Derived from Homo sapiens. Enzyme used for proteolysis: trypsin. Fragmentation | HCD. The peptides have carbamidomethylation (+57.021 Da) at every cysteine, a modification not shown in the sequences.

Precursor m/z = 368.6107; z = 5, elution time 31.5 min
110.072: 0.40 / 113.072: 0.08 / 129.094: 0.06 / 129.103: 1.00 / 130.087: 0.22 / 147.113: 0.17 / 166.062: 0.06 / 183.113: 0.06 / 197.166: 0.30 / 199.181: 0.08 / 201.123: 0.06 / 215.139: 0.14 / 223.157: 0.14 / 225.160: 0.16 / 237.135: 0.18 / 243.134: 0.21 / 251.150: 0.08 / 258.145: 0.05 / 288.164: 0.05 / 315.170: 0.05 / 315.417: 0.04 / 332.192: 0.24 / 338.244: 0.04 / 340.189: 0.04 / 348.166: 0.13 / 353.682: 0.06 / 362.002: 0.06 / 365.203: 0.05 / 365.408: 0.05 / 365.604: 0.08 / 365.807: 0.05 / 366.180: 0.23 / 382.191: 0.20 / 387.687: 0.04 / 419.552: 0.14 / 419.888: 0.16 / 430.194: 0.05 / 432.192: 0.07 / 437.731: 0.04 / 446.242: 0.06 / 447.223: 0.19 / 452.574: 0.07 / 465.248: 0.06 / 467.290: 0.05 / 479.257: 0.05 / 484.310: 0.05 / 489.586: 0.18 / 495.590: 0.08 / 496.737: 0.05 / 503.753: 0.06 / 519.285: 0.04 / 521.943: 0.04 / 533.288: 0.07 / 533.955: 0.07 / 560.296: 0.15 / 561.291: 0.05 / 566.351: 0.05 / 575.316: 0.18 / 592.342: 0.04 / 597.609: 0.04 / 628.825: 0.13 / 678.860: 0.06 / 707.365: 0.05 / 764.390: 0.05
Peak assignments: 147.113 (y1 +K) | 332.192 (y3 +GQ) | 447.223 (y4 +D) | 575.316 (y5 +K) | 288.164 (y5++) | 353.682 (y6++ +M) | 382.191 (y7++ +G) | 446.242 (y8++ +K) | 560.296 (y10++ +VE) | 628.825 (y11++ +H) | 419.552 (y11+++) | 452.574 (y12+++ +V) | 495.590 (y13+++ +E) | 533.288 (y14+++ +I) | 484.310 (b4) | 129.103 (y1-H2O) | 130.087 (y1-NH3) | 258.145 (y2-NH3) | 315.170 (y3-NH3) | 430.194 (y4-NH3) | 437.731 (y8-NH3++) | 225.160 (b2-NH3) | 338.244 (b3-NH3) | 467.290 (b4-NH3) | 566.351 (b5-NH3) | 365.203 (prec-NH3^5) | 215.139 (int IE-CO) | 237.135 (int VH) | 243.134 (int IE) | 348.166 (int EVH-H2O) | 366.180 (int EVH) | 432.192 (int GMKD) | 465.248 (int EVHV) | 110.072 (H immonium) | 419.888 (y11+++ M+1)
Putative peptide: KIIEVHVEKGMKDGQK [99%]
PTMs: none | Elemental formula: C80H139N23O24S | Theoretical neutral mass: 1838.0084 Da | Backbone bonds with an ion: 12 of 15 | Organism: Homo sapiens | Measured neutral mass: 1838.017 Da